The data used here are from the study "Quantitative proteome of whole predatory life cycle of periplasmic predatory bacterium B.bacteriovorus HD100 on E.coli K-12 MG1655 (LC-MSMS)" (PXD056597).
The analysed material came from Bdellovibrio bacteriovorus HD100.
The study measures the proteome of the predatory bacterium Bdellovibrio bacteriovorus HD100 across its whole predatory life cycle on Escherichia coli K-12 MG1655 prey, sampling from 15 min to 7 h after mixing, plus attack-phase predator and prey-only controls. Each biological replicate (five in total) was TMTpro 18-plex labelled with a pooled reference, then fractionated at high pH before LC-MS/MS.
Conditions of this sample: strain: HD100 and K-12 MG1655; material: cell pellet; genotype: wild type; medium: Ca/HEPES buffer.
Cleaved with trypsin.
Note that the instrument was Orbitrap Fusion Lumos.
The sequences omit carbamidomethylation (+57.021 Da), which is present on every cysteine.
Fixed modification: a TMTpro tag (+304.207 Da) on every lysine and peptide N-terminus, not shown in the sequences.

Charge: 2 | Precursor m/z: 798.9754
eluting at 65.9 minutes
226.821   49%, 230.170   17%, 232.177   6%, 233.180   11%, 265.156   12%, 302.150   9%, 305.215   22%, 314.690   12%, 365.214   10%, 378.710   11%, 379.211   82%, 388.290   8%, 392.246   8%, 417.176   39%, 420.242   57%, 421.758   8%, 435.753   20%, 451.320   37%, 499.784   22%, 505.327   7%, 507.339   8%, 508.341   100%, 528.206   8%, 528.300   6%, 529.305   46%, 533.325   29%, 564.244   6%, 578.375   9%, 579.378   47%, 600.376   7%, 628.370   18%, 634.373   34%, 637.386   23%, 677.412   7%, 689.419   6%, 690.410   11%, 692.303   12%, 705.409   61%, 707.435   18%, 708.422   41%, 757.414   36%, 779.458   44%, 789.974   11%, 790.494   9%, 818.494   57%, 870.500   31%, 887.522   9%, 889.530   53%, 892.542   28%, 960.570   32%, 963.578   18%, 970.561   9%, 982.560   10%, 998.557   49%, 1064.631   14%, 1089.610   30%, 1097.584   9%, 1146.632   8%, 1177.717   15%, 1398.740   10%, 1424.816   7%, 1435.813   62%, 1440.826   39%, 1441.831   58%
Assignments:
451.320 → y1 +K
508.341 → y2 +G
637.386 → y3 +E
708.422 → y4 +A
779.458 → y5 +A
892.542 → y6 +L
963.578 → y7 +A
1064.631 → y8 +T
1177.717 → y9 +L
420.242 → b1 +D
533.325 → b2 +L
634.373 → b3 +T
705.409 → b4 +A
818.494 → b5 +L
889.530 → b6 +A
960.570 → b7 +A
1089.610 → b8 +E
1146.632 → b9 +G
690.410 → y4-H2O
392.246 → a1
505.327 → a2
677.412 → a4
790.494 → a5
789.974 → p-H2O++
305.215 → whole tag
Candidate: DLTALAAEGK - 0.99
Chemical formula: C58[13C]14H123N13[15N]4O22 | Error: -1.1 ppm | Backbone bonds with an ion: 9 of 9 | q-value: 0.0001 | Protein: Chaperone protein ClpB (clpB, Q6MIV0) | Organism: Bdellovibrio bacteriovorus | Observed mass: 1595.936 Da | Residues the ladder does not order: none
Looks chimeric with: SHVELQPGFDFQQAGK (3+), giving b2 529.305, y3 579.378, b3 628.370, y4 707.435, b4 757.414, b5 870.500, y6 982.560, b6 998.557, y7 1097.584, y10 1398.740